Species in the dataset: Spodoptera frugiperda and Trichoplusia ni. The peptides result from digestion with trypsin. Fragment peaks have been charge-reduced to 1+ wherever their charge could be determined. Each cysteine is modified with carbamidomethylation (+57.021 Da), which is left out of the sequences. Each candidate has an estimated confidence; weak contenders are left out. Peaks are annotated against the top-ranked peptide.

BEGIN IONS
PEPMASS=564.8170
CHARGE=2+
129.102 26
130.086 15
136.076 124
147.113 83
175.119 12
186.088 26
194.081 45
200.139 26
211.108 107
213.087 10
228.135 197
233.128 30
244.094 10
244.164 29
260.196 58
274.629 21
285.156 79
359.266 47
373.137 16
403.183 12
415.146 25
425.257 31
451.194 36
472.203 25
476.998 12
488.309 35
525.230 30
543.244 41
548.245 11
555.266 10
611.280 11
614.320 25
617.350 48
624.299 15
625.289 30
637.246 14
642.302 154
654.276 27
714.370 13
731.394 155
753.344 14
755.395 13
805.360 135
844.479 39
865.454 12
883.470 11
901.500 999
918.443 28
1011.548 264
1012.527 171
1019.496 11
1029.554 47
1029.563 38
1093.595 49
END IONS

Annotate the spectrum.
129.102	y1-H2O+
130.086	y1-NH3+
147.113	y1+
186.088	int QG
200.139	a2+
211.108	b2-NH3+
228.135	b2+
244.094	int NE
260.196	y2+
285.156	b3+
359.266	y3+
373.137	int NEE
472.203	int NEEV
488.309	y4+
617.350	y5+
624.299	b6-NH3+
714.370	y6-NH3+
731.394	y6+
753.344	b7-NH3+
844.479	y7+
901.500	y8+
1011.548	y9-H2O+
1012.527	y9-NH3+
1029.554	y9+

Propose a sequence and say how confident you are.
#1 VQGLNEEVLK, very strong, 99%

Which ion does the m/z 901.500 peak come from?
The ion y8+ accounts for m/z 901.500: the last 8 residues (GLNEEVLK), charge 1+.

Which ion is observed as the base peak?
The peak at m/z 901.500 is the ion y8+, which here means the last 8 residues (GLNEEVLK), charge 1+.

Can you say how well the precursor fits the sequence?
Calculation gives m/z 564.8166, hence an error of +0.7 ppm.